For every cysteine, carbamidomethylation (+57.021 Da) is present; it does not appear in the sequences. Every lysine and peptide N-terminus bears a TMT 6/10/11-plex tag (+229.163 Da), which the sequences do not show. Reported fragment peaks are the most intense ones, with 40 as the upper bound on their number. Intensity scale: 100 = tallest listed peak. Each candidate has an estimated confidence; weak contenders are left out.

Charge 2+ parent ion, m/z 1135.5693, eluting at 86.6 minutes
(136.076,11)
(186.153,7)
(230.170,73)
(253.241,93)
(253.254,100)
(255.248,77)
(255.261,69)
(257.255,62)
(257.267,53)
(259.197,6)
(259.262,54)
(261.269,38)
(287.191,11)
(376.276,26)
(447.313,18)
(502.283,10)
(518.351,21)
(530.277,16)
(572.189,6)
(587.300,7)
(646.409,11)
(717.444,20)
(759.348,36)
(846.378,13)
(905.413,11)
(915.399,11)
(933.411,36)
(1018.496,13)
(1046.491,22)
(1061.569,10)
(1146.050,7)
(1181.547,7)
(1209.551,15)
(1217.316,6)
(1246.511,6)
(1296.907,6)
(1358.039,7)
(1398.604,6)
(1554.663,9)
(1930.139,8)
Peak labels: y1+ +K at 376.276, y2+ +A at 447.313, y3+ +A at 518.351, y4+ +Q at 646.409, y5+ +A at 717.444, b1+ +G at 287.191, b4+ +GGE at 530.277, b5+ +G at 587.300, b7+ +GD at 759.348, b8+ +S at 846.378, b9+ +S at 933.411, b10+ +L at 1046.491, b11+ +Y at 1209.551, b9-H2O+ at 915.399, a1+ at 259.197, a4+ at 502.283, a9+ at 905.413, a10+ at 1018.496, imm. Y at 136.076, tag ion at 230.170
Call: GGGEGGDSSLYSEQAQAAK, probability 99%
Modified residues: only the fixed ones | Elemental formula: C89[13C]8H154N24[15N]2O36 | Monoisotopic mass: 2269.1228 Da | Error: +0.5 ppm | Intensity explained: 38% | Backbone bonds with an ion: 13 of 18 | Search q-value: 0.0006 | Protein: Uncharacterized protein (MGAL_10B001073, A0A8B6H6F6) | Position in protein: 1262-1280 | Taxon: Mytilus galloprovincialis | Stretches of unproven order: G2-E4, G6-D7, S12-Q14

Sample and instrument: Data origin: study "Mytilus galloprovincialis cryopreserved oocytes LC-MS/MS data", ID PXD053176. Sample from Mytilus galloprovincialis. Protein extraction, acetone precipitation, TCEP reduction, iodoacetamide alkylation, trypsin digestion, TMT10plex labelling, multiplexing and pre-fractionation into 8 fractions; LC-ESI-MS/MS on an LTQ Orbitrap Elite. Experimental condition: material: oocytes; multiplexed conditions: seawater control, DMSO 1.5 M, ethylene glycol 1.5 M, each cryoprotectant with flash freezing or monitored slow freezing; fraction: 2. Protease used: trypsin. Analysis was carried out on LTQ Orbitrap Elite.